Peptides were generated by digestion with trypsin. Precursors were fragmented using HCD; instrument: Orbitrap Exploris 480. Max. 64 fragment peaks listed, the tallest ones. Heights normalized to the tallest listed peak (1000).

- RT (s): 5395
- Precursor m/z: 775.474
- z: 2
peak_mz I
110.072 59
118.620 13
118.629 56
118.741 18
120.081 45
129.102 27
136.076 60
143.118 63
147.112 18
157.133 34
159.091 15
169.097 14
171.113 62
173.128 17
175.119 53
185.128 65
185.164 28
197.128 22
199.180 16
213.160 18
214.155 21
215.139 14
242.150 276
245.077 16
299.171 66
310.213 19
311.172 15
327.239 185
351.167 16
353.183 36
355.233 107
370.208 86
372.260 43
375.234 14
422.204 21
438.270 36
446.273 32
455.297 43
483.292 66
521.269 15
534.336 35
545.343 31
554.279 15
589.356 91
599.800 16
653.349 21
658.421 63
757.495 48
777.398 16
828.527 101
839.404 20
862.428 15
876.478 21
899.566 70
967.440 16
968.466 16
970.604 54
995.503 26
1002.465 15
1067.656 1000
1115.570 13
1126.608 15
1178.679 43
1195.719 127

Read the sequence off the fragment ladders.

In neutral form, the 2+ precursor at m/z 775.474 has a mass of 1548.933 Da.

y ions: C-terminus first, starting mass water plus a proton (19.018):
y1 175.119: +156.101 = R
y3 375.234: +200.115 = a gap, perhaps L/I + S, or T + V
y4 446.273: +71.039 = A
y5 545.343: +99.070 = V
y6 658.421: +113.078 = L/I
y7 757.495: +99.074 = V
y8 828.527: +71.032 = A
y9 899.566: +71.039 = A
y10 970.604: +71.038 = A
y11 1067.656: +97.052 = P
y12 1195.719: +128.063 = Q
From: last y ion; to: whole peptide (MH+); difference: 354.22 = a gap, not read here

b ladder as read from the N-terminus, with a proton (1.007) as the base:
b2 185.128: +184.121 = a gap, perhaps A + L/I
b3 242.150: +57.022 = G
b4 355.233: +113.083 = L/I
b5 483.292: +128.059 = Q

Result: [184.121 Da]GLQPAAAVLVA[200.115 Da]R, incomplete where a mass is shown. I and L are not distinguished.

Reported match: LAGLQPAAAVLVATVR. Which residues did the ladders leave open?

The gap of 184.121 is LA, calculated 184.121.
The gap of 200.115 is TV, calculated 200.116.
Its calculated mass is 1548.935 Da, and the precursor gives 1548.933.

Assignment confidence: near certain, 99%
Peaks accounted for: 143.118 GL-CO internal, 157.133 a(2), 169.097 PA internal, 171.113 GL internal, 175.119 y(1), 185.128 b(2), 185.164 VL-CO internal, 213.160 VL internal, 214.155 a(3), 242.150 b(3), 299.171 GLQ internal, 311.172 PAAA internal, 327.239 a(4), 355.233 b(4), 370.208 AGLQ internal, 375.234 y(3), 446.273 y(4), 455.297 a(5), 483.292 b(5), 534.336 y(11)++, 545.343 y(5), 589.356 y(12)-H2O++, 658.421 y(6), 757.495 y(7), 828.527 y(8), 899.566 y(9), 970.604 y(10), 1067.656 y(11), 1178.679 y(12)-NH3, 1195.719 y(12)